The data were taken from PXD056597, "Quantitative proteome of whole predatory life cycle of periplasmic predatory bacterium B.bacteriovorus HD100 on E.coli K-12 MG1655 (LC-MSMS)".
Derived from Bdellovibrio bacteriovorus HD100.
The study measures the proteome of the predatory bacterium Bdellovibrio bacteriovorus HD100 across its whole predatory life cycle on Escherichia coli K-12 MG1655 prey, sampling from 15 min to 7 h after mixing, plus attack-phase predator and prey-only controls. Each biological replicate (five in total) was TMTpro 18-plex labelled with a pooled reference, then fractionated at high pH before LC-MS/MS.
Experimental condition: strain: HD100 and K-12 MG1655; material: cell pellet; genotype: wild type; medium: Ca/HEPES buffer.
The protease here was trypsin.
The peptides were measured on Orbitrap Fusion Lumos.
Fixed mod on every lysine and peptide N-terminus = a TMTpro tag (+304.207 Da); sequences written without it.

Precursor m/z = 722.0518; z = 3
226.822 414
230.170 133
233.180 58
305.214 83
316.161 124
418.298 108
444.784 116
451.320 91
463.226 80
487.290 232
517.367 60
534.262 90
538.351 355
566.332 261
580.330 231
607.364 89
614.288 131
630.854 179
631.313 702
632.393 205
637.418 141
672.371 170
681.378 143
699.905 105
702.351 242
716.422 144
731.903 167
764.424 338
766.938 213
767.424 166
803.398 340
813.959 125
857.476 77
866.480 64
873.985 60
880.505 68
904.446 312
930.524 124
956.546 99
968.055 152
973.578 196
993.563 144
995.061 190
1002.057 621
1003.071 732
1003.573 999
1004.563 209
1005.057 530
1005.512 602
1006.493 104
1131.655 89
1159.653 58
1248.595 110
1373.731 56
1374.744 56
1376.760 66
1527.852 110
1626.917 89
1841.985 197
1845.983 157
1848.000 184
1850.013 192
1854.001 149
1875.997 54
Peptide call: RVENLGWTTTAPASNSR (confidence 0.99)
Mods: only the fixed ones
Chemical formula: C86[13C]7H151N27[15N]2O30
Calculated mass: 2163.1357 Da
Precursor error: -1.0 ppm
Matched intensity: 31%
Cleavages seen: 9 of 16
Source protein: Uncharacterized protein (Bd3026, Q6MIW9)
Location: 942-958
Taxon: Bdellovibrio bacteriovorus
Measured neutral mass: 2163.134 Da
Order taken from the database: R1-L5, S14-R17
Fragment assignments:
463.226	y4
534.262	y5
631.313	y6
316.161	y6^2
702.351	y7
803.398	y8
904.446	y9
1248.595	y12
973.578	b6
487.290	b6^2
1159.653	b7
580.330	b7^2
630.854	b8^2
681.378	b9^2
731.903	b10^2
767.424	b11^2
614.288	y6-NH3
956.546	b6-NH3
672.371	b9-H2O^2
1131.655	a7
305.214	whole tag
Another precursor seems to contribute: LVDRPTVQANEVSK, charge 3, m/z 722.09; its peaks: y1 451.320, b2 517.367, y2 538.351, b3 632.393, y3 637.418, y5 880.505, y10 1376.760, b11 1527.852, b12 1626.917